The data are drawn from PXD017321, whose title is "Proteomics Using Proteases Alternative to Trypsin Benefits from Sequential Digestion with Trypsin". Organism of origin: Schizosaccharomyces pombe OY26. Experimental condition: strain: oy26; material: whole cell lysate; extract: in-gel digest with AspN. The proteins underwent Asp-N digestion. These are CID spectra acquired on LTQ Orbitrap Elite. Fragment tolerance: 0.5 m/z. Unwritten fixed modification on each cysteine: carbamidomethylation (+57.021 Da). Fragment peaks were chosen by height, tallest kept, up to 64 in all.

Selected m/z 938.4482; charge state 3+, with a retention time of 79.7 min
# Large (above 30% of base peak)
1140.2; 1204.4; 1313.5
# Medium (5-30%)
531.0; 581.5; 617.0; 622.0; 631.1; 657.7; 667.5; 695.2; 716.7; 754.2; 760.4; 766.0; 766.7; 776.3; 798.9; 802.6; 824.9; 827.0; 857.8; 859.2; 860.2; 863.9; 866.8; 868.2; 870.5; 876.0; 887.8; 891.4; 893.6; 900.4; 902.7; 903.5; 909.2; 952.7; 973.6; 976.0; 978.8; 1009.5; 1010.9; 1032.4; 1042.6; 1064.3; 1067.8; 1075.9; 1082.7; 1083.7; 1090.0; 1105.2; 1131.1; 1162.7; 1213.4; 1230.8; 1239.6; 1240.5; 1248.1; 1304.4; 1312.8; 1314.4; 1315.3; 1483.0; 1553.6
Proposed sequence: DKATNKDSSITVAGSSGLTDSEIEAM(ox)VA
Match probability: 0.90
Mods: oxidation on M26
Mass error: -2.0 ppm
Share of listed intensity explained: 33%
Bond coverage: 8 of 27
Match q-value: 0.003
Source protein: Iron-sulfur cluster biogenesis chaperone, mitochondrial (ssc1, P22774)
Position in protein: 533-560
Fragment matches:
ion	m/z
y16	1553.6
b8	860.2
b10(2+)	531.0
b11(2+)	581.5
b12(2+)	631.1
b18(2+)	866.8
b24(2+)	1204.4
b25(2+)	1239.6
b25(3+)	827.0
b26(2+)	1313.5
b10-18	1042.6